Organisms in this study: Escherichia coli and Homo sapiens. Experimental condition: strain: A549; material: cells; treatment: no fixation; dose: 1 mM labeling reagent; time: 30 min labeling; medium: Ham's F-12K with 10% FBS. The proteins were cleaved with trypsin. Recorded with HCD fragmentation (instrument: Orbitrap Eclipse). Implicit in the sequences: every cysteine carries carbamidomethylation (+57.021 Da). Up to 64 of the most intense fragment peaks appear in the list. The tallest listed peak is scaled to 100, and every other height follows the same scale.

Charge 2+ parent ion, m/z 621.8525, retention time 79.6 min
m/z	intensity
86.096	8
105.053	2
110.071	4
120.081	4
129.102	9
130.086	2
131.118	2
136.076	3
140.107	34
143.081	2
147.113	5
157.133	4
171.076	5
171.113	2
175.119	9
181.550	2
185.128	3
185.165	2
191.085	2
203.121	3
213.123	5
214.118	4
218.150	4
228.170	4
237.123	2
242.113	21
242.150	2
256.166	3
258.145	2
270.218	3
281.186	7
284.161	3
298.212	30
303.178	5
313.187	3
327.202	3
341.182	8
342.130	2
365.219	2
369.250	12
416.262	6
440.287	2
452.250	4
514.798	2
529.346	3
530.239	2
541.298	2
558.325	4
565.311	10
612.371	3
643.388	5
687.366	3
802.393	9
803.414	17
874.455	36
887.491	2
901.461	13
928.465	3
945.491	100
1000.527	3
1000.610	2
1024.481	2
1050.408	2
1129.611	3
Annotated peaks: 175.12 = y(1) +R, 303.18 = y(2) +Q, 416.26 = y(3) +L, 529.35 = y(4) +L, 643.39 = y(5) +N, 803.41 = y(6) +C, 874.46 = y(7) +A, 945.49 = y(8) +A, 1129.61 = y(9) +K[Propionyl], 565.31 = y(9)²⁺, 298.21 = b(2) +LK[Propionyl], 369.25 = b(3) +A, 440.29 = b(4) +A, 928.47 = y(8)-NH3, 281.19 = b(2)-NH3, 270.22 = a(2), 143.08 = internal AA, 228.17 = internal K[Propionyl]A-CO, 242.15 = internal LQ, 256.17 = internal K[Propionyl]A, 327.20 = internal K[Propionyl]AA, 86.10 = imm(L/I)
Top hit: LK[Propionyl]AACNLLQR, probable
PTMs: propionylation on K2 | Molecular formula: C53H95N17O15S | Error: -0.8 ppm | Matched intensity: 58% | Bond coverage: 9 of 9 | Protein match: ATP-dependent 6-phosphofructokinase, platelet type (PFKP, Q01813) | Protein positions: 108-117 | Taxon: Homo sapiens | Observed mass: 1241.690 Da | Stretches of unproven order: none